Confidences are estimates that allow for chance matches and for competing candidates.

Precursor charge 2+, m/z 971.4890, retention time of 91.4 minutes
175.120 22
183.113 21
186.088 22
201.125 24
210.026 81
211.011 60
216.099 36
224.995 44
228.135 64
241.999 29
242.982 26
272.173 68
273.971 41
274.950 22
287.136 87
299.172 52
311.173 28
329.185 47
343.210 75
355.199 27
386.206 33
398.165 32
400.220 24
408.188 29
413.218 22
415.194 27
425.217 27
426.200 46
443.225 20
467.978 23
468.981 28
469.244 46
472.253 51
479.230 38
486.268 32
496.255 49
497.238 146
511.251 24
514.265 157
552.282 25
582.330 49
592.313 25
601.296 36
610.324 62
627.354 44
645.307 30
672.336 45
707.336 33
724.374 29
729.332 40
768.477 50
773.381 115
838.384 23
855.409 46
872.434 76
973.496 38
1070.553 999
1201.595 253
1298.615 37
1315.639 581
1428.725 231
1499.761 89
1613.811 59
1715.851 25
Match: GAVTNAINMPSITAEEAPR (very high, 99%)
Molecular formula: C81H136N24O29S | Share of listed intensity explained: 81% | Bonds covered: 15 of 18 | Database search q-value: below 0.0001 | Precursor neutral mass: 1940.963 Da
Interpreted peaks: 175.120: y1; 183.113: internal-VT-H2O; 186.088: internal-NA; 201.125: internal-VT; 216.099: internal-TN; 228.135: b3; 272.173: y2; 287.136: internal-TNA; 299.172: internal-NAI; 311.173: b4-H2O; 329.185: b4; 343.210: y3; 386.206: internal-AVTN; 400.220: internal-TNAI; 413.218: internal-NAIN; 425.217: b5-H2O; 426.200: b5-NH3; 443.225: b5; 472.253: y4; 486.268: a6; 496.255: b6-H2O; 497.238: b6-NH3; 514.265: b6; 601.296: y5; 610.324: b7-NH3; 627.354: b7; 672.336: y6; 773.381: y7; 855.409: b9-NH3; 872.434: b9; 973.496: y9; 1070.553: y10; 1201.595: y11; 1298.615: y12-NH3; 1315.639: y12; 1428.725: y13; 1499.761: y14; 1613.811: y15

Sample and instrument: Protein cleavage by trypsin. MS/MS acquired on Q Exactive.